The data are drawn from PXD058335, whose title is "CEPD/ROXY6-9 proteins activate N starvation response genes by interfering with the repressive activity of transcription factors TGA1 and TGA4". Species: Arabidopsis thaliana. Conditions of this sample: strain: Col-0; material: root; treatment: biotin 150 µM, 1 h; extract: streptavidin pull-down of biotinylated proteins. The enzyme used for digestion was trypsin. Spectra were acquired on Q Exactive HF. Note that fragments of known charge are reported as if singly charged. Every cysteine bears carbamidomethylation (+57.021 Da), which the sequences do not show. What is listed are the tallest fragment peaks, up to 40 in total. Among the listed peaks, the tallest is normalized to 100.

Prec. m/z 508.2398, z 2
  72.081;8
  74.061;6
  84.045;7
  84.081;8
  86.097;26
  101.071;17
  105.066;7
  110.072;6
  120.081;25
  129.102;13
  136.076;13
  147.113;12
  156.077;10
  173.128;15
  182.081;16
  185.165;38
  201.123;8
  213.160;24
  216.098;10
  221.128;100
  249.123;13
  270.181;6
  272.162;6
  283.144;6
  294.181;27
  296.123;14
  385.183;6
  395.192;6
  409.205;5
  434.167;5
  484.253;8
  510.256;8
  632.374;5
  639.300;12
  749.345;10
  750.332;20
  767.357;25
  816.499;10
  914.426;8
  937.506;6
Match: TFQETDFK - confident
Molecular formula: C46H66N10O16
Error: -0.8 ppm
Matched intensity: 55%
Cleavages seen: 7 of 7
Stretches of unproven order: none
Peak annotations: [(147.113, "y(1)"), (294.181, "y(2)"), (409.205, "y(3)"), (510.256, "y(4)"), (639.300, "y(5)"), (767.357, "y(6)"), (914.426, "y(7)"), (249.123, "b(2)"), (129.102, "y(1)-18"), (749.345, "y(6)-18"), (750.332, "y(6)-17"), (74.061, "a(1)"), (221.128, "a(2)"), (84.045, "E-18 immonium"), (84.081, "K-17 immonium"), (101.071, "Q immonium"), (120.081, "F immonium")]